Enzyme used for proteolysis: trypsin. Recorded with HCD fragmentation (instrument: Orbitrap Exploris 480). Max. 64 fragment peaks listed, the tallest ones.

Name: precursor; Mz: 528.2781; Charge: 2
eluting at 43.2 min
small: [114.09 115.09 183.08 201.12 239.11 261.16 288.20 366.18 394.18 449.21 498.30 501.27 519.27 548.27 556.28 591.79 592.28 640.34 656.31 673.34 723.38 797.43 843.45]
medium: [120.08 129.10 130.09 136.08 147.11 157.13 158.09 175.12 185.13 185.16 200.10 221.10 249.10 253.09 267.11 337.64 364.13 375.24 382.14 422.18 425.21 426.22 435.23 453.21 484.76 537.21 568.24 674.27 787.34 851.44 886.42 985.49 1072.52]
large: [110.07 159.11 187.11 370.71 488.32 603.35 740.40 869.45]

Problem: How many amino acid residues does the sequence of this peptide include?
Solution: 9 residues.

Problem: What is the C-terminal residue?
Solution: Arginine [R].

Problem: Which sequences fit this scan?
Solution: SVEHDISLR (very strong)

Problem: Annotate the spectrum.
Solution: {"imm(H)": 110.07, "y1-17": 158.09, "a2": 159.11, "y1": 175.12, "b2": 187.11, "int IS": 201.12, "int EH-28": 239.11, "int EH-18": 249.10, "int HD": 253.09, "int EH": 267.11, "y2": 288.20, "int EHD-18": 364.13, "int VEH": 366.18, "y6^2": 370.71, "y3": 375.24, "int EHD": 382.14, "a4": 425.21, "y7-18^2": 426.22, "y7^2": 435.23, "b4": 453.21, "y8^2": 484.76, "y4": 488.32, "p-18^2": 519.27, "b5": 568.24, "y5": 603.35, "y6-17": 723.38, "y6": 740.40, "y7-18": 851.44, "y7": 869.45}
Looks chimeric with: IAAQQSVVIHDSC[+57.0215]R/3 at m/z 528.60, with b2 185.13, y3 422.18, y4 537.21, y5 674.27, y7 886.42, y8 985.49, y9 1072.52